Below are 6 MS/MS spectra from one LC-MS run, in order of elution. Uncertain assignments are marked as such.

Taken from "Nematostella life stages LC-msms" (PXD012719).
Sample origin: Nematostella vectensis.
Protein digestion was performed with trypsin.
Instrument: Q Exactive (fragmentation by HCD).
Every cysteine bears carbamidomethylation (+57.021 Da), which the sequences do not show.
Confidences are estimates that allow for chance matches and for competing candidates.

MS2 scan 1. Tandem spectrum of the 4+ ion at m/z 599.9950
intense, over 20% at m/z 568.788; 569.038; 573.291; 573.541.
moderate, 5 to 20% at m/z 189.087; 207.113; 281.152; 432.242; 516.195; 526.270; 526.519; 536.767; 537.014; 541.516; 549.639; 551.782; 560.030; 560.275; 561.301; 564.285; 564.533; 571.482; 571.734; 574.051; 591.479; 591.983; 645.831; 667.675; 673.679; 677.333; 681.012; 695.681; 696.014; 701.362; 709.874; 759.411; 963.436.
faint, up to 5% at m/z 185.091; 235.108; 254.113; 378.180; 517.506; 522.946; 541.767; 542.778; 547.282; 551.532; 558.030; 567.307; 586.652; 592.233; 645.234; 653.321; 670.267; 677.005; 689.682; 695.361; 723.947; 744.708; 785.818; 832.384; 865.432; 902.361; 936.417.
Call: NPCQNGGVCKNEHGGYSCACK - 0.60; else anything else - 0.40
Explained peaks: 378.180: y3; 902.361: y8; 785.818: y13++; 571.482: y20++++; 571.734: y20++++ iso1

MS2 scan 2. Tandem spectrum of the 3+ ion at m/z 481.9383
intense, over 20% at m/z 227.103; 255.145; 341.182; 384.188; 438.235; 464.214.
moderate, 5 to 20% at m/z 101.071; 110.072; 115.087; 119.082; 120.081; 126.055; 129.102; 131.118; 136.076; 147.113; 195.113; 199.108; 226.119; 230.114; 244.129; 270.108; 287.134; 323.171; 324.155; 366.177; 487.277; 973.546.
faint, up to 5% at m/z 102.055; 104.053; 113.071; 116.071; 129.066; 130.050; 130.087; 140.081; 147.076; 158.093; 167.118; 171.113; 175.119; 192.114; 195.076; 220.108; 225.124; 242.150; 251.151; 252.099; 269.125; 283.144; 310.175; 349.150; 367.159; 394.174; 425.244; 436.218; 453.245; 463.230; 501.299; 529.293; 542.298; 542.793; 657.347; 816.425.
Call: LQTQPVDRPVYK - 0.90
Explained peaks: 147.113: y1; 310.175: y2; 973.546: y8; 487.277: y8++; 242.150: b2; 129.102: y1-H2O; 130.087: y1-NH3; 147.076: y2-NH3++; 542.298: y9-H2O++; 542.793: y9-NH3++; 657.347: y11-NH3++; 225.124: b2-NH3; 453.245: b4-H2O; 101.071: imm(Q); 136.076: imm(Y)

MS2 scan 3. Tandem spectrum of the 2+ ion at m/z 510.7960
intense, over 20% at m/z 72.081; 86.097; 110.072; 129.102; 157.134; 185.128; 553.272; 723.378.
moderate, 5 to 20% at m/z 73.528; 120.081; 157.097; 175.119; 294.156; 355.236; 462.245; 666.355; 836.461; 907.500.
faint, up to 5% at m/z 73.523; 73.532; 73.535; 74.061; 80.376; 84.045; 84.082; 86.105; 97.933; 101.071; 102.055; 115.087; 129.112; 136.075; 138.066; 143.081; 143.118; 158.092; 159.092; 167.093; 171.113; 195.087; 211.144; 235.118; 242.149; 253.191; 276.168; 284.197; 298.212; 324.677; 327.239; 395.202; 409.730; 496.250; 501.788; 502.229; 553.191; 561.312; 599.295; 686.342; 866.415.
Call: IALGLGTYGR - 0.99
Explained peaks: 175.119: y1; 395.202: y3; 496.250: y4; 553.272: y5; 666.355: y6; 723.378: y7; 836.461: y8; 907.500: y9; 185.128: b2; 298.212: b3; 355.236: b4; 158.092: y1-NH3; 324.677: y6-H2O++; 409.730: y8-H2O++; 157.134: a2; 327.239: a4; 501.788: p-H2O++; 143.118: int. LG-CO; 171.113: int. LG; 242.149: int. ALG; 284.197: int. LGL; 74.061: imm(T); 86.097: imm(L/I); 129.112: imm(R); 136.075: imm(Y)

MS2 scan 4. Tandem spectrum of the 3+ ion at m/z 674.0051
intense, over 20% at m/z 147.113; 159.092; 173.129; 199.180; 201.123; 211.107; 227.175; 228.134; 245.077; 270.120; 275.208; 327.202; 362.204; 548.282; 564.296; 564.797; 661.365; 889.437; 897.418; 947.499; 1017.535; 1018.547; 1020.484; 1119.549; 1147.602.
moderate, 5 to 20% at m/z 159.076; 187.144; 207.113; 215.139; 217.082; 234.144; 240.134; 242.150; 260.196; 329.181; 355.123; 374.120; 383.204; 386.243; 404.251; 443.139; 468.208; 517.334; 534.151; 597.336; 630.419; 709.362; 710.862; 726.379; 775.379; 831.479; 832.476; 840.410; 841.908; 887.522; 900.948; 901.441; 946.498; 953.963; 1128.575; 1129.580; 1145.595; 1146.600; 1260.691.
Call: IIDEECIEMEQIIEKK - 0.99
Explained peaks: 147.113: y1; 275.208: y2; 404.251: y3; 517.334: y4; 630.419: y5; 887.522: y7; 1147.602: y9; 1260.691: y10; 710.862: y11++; 775.379: y12++; 897.418: y14++; 953.963: y15++; 227.175: b2; 386.243: y3-H2O; 199.180: a2; 374.120: int. DEE; 534.151: int. DEEC
Likely interfering peptide: SIQADGLLWGASK (2+), giving 201.123: b2; 234.144: y2; 329.181: b3; 362.204: y4; 548.282: y5; 661.365: y6; 946.498: y9; 1017.535: y10; 1145.595: y11

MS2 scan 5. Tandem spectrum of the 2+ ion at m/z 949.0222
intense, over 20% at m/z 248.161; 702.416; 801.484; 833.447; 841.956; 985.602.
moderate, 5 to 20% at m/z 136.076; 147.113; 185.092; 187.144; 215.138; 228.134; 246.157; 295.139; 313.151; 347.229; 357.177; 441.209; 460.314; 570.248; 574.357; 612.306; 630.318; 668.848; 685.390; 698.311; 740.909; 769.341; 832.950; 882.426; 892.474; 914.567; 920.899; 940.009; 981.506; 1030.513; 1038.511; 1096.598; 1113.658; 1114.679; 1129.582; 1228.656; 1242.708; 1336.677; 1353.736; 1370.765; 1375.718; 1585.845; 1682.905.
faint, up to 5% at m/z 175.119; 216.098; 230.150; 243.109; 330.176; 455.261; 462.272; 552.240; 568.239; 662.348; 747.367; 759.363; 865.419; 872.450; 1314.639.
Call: LTPSQQEQALVQNLVTK - 0.99
Explained peaks: 147.113: y1; 248.161: y2; 347.229: y3; 460.314: y4; 574.357: y5; 702.416: y6; 801.484: y7; 914.567: y8; 985.602: y9; 1113.658: y10; 1242.708: y11; 1370.765: y12; 1585.845: y14; 1682.905: y15; 841.956: y15++; 892.474: y16++; 215.138: b2; 230.150: y2-H2O; 685.390: y6-NH3; 1353.736: y12-NH3; 740.909: y13-H2O++; 832.950: y15-H2O++; 833.447: y15-NH3++; 187.144: a2; 940.009: p-H2O++; 185.092: int. PS; 216.098: int. SQ; 228.134: int. VQ; 243.109: int. QN; 295.139: int. PSQ-H2O; 313.151: int. PSQ; 441.209: int. PSQQ; 455.261: int. LVQN; 570.248: int. PSQQE; 698.311: int. PSQQEQ

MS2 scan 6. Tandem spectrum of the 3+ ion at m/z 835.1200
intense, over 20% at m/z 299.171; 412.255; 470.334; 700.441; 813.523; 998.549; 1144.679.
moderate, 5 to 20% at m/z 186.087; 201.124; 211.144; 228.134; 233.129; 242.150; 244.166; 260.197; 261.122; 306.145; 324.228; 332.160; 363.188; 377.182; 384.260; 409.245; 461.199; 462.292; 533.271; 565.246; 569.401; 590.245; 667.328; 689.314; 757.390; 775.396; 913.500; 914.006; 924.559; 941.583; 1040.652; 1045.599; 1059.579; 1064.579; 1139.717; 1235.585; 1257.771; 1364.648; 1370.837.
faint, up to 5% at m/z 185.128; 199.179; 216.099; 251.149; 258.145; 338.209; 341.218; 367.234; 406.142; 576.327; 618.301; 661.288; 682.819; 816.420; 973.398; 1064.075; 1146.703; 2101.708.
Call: ELKEGFAPYAEEVVQLMVPLLK - 0.90
Explained peaks: 260.197: y2; 470.334: y4; 569.401: y5; 700.441: y6; 813.523: y7; 941.583: y8; 1040.652: y9; 1139.717: y10; 775.396: b7; 1235.585: b11; 618.301: b11++; 1364.648: b12; 682.819: b12++; 924.559: y8-NH3; 757.390: b7-H2O; 324.228: int. PLL; 332.160: int. APY; 341.218: int. VQL; 461.199: int. PYAE; 590.245: int. PYAEE; 689.314: int. PYAEEV